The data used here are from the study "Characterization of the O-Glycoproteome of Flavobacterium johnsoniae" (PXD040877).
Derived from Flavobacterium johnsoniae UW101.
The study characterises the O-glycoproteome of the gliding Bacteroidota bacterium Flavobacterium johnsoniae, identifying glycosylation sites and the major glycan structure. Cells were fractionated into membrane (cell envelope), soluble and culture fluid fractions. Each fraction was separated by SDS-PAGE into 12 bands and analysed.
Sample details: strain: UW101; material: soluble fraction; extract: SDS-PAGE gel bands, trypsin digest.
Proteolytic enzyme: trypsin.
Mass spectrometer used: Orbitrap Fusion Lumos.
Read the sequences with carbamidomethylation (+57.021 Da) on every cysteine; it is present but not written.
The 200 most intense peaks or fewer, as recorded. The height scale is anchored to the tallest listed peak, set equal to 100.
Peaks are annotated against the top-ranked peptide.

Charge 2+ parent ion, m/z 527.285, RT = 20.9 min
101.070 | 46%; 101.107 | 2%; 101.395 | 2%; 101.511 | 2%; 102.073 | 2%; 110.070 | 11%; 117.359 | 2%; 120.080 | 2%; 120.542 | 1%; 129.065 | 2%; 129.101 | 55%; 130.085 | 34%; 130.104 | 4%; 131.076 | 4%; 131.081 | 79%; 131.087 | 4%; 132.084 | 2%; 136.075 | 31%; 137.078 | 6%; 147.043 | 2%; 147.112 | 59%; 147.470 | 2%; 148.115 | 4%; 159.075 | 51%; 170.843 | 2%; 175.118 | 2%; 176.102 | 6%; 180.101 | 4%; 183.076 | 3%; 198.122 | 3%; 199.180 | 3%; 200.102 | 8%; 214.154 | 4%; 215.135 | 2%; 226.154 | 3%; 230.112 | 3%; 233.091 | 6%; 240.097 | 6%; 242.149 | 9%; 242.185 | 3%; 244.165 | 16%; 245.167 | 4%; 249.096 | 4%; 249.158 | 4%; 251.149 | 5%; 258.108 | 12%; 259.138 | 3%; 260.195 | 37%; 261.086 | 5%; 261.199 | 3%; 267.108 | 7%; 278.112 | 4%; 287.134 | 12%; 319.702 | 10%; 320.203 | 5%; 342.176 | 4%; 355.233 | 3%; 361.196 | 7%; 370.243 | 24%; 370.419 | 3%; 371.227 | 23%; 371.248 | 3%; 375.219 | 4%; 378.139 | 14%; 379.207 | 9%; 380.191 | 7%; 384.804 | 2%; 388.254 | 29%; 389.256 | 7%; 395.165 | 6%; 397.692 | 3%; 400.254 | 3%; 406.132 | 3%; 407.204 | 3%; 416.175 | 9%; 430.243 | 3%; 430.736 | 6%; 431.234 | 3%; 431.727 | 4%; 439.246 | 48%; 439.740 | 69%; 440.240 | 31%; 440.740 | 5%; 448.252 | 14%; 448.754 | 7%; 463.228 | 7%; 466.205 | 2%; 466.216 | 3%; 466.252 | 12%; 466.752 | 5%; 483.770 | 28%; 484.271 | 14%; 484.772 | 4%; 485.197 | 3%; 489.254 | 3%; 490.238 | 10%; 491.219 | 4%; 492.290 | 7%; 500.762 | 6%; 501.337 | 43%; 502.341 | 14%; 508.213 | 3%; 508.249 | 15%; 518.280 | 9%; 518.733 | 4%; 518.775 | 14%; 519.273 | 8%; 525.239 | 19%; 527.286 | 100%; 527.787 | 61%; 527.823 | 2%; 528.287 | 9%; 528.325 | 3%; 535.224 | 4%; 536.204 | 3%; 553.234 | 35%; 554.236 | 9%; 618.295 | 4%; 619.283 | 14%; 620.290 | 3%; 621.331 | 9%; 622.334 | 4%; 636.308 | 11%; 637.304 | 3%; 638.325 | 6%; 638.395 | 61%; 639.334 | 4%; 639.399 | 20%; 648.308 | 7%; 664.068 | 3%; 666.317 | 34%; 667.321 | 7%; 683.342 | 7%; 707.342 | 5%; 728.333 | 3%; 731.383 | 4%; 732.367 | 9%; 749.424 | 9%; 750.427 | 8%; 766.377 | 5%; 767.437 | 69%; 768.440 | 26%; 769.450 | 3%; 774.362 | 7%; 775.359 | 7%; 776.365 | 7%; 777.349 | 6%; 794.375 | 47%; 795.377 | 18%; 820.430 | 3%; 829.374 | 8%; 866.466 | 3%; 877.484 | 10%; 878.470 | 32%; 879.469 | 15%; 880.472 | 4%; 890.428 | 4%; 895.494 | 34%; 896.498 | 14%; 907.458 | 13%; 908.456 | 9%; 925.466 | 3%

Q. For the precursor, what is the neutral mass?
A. The expression (m/z − 1.00728) × 2 evaluates to 1052.555 Da.

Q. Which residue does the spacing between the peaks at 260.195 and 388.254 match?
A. Subtraction gives 128.059, which matches the residue mass of glutamine (Q) (128.059).

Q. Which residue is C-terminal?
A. Lysine, i.e. K.

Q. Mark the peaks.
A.
mz,ion
147.11,y1
260.20,y2
388.25,y3
501.34,y4
638.40,y5
319.70,y5^2+
767.44,y6
895.49,y7
448.25,y7^2+
483.77,y8^2+
159.08,b2
287.13,b3
416.18,b4
553.23,b5
666.32,b6
794.38,b7
397.69,b7^2+
907.46,b8
129.10,y1-H2O
130.09,y1-NH3
242.19,y2-H2O
370.24,y3-H2O
371.23,y3-NH3
749.42,y6-H2O
375.22,y6-H2O^2+
877.48,y7-H2O
878.47,y7-NH3
439.25,y7-H2O^2+
439.74,y7-NH3^2+
535.22,b5-H2O
536.20,b5-NH3
648.31,b6-H2O
777.35,b7-NH3
890.43,b8-NH3
131.08,a2
259.14,a3
525.24,a5
638.33,a6
766.38,a7
879.47,a8
518.28,precursor-H2O^2+
518.78,precursor-NH3^2+
527.29,precursor^2+
200.10,AQ internal
214.15,IQ-CO internal
230.11,QE-CO internal
240.10,QE-H2O internal
242.15,IQ internal
249.10,EH-H2O internal
251.15,HI internal
258.11,QE internal
267.11,EH internal
355.23,IQL internal
379.21,HIQ internal
380.19,EHI internal
395.17,QEH internal
466.21,AQEH internal
492.29,HIQL internal
508.25,QEHI internal
101.07,imm Q
101.11,imm K
110.07,imm H
130.10,y1-H2O isotope
132.08,a2 isotope
148.12,y1 isotope
261.20,y2 isotope
320.20,y5^2+ isotope
371.25,y3-H2O isotope
389.26,y3 isotope
440.24,y7-NH3^2+ isotope
440.74,y7-NH3^2+ 2nd isotope
448.75,y7^2+ isotope
484.27,y8^2+ isotope
484.77,y8^2+ 2nd isotope
502.34,y4 isotope
519.27,precursor-NH3^2+ isotope
527.79,precursor^2+ isotope
528.29,precursor^2+ 2nd isotope
554.24,b5 isotope
639.33,a6 isotope
639.40,y5 isotope
667.32,b6 isotope
750.43,y6-H2O isotope
768.44,y6 isotope
769.45,y6 2nd isotope
795.38,b7 isotope
880.47,a8 isotope
896.50,y7 isotope
908.46,b8 isotope

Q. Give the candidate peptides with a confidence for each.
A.
1) SAQEHIQLK (0.99)

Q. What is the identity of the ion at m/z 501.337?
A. m/z 501.337 = y4; the last 4 residues (IQLK), charge 1+.

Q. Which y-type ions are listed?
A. y1, y2, y3, y4, y5, y6, y7 and y8.